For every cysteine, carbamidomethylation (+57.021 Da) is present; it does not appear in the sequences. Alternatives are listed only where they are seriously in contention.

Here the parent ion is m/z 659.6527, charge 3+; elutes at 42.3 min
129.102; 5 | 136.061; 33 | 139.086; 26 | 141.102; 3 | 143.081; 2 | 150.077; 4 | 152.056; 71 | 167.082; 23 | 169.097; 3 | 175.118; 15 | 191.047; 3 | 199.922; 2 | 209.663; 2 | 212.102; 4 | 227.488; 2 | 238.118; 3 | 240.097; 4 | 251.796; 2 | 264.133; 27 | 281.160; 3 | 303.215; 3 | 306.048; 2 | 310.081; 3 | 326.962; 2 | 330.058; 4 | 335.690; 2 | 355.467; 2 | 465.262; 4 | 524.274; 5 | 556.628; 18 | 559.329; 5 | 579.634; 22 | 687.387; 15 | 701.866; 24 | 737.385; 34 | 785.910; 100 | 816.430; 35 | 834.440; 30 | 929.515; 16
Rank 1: AAS(ph)PPASASDLIEQQQKR
Certainty: 0.99
Mods: phosphorylation on S3
Formula: C79H134N25O32P
Theoretical neutral mass: 1975.9364 Da
Protein: Striatin-interacting protein 1 (STRIP1, Q5VSL9)
Protein positions: 333-350
Taxon: Homo sapiens
Precursor neutral mass: 1975.936 Da
Order not shown by the fragments: S7-L11
Ions assigned:
141.102 → int PA-28
143.081 → b(2)
169.097 → int PA
175.118 → y(1)
212.102 → b(3)-98
303.215 → y(2)
310.081 → b(3)
465.262 → y(7)^2
556.628 → y(15)^3
559.329 → y(4)
687.387 → y(5)
701.866 → y(12)^2
737.385 → y(13)^2
785.910 → y(14)^2
816.430 → y(6)
834.440 → y(15)^2
929.515 → y(7)

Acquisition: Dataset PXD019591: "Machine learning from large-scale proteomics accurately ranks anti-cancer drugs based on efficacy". The sample was sourced from Homo sapiens. Sample conditions: material: cancer cell line. Protein cleavage by trypsin. The mass spectrometer used for acquisition was Q Exactive Plus.